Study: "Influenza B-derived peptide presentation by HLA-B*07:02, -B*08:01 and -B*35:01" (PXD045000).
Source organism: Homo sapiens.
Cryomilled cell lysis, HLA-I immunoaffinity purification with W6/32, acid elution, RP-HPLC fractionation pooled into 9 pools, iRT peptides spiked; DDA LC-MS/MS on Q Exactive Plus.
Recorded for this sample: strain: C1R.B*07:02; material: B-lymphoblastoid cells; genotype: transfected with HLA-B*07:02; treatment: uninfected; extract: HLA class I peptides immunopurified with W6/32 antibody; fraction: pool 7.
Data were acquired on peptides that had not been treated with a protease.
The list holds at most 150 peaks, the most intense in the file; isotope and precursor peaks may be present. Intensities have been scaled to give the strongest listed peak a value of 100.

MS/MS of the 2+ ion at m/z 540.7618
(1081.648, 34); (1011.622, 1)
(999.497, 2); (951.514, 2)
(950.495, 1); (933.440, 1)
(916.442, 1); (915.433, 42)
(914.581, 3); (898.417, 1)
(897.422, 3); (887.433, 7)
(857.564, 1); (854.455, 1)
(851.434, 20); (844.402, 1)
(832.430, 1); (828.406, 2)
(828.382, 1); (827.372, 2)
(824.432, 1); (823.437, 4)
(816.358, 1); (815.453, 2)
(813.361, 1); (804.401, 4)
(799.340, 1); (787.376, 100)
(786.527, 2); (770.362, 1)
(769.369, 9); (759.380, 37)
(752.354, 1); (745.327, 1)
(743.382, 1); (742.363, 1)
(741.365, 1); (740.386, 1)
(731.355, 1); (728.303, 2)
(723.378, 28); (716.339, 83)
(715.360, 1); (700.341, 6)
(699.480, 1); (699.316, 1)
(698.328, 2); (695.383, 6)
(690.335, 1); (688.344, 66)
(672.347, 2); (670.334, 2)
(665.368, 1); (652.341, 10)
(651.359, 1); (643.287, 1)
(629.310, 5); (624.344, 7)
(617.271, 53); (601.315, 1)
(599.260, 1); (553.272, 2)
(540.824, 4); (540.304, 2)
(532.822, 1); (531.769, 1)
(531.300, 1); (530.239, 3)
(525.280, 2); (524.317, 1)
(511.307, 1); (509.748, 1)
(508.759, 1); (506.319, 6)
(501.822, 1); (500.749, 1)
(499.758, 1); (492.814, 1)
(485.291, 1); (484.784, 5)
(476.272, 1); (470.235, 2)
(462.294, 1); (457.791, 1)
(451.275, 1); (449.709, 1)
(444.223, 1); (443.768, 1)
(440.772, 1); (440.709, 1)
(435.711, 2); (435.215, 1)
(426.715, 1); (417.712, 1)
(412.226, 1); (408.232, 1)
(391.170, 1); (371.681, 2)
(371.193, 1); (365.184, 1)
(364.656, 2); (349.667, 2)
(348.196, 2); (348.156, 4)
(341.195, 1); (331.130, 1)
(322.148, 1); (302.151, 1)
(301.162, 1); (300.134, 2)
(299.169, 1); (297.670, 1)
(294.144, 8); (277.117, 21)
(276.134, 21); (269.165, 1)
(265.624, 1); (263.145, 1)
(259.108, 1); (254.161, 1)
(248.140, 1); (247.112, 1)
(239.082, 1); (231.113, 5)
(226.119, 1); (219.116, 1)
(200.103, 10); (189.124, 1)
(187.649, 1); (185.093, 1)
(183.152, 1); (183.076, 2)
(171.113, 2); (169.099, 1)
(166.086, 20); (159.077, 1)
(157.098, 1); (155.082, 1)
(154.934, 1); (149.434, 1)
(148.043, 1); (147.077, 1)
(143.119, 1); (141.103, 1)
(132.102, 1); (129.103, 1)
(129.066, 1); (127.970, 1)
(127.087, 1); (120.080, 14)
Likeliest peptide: SPREM[Oxidation]VAQF
Match confidence: confident, 99%
Could also be: -
Modified residues: oxidation on M5
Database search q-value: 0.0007
Taxon: Homo sapiens
Precursor neutral mass: 1079.509 Da
Peak assignments:
mz,ion
120.08,immonium F
143.12,internal VA-28
157.10,a2
166.09,y1
171.11,internal VA
185.09,b2
200.10,internal AQ
219.12,internal M[Oxidation]V-28
247.11,internal M[Oxidation]V
254.16,internal PR
276.13,y2-18
277.12,y2-17
294.14,y2
299.17,internal VAQ
300.13,b5-18^2+
341.20,b3
348.16,y3-17
349.67,b6-18^2+
365.18,y3
449.71,b8-17^2+
470.24,b4
508.76,parent-64^2+
530.24,internal PREM[Oxidation]
553.27,b5-64
599.26,b5-18
617.27,b5
629.31,internal PREM[Oxidation]V
652.34,b6-64
688.34,a6
698.33,b6-18
699.32,b6-17
700.34,internal PREM[Oxidation]VA
716.34,b6
723.38,b7-64
759.38,a7
769.37,b7-18
787.38,b7
832.43,y7-64
851.43,b8-64
887.43,a8
897.42,b8-18
898.42,b8-18 iso1
915.43,b8
916.44,b8 iso1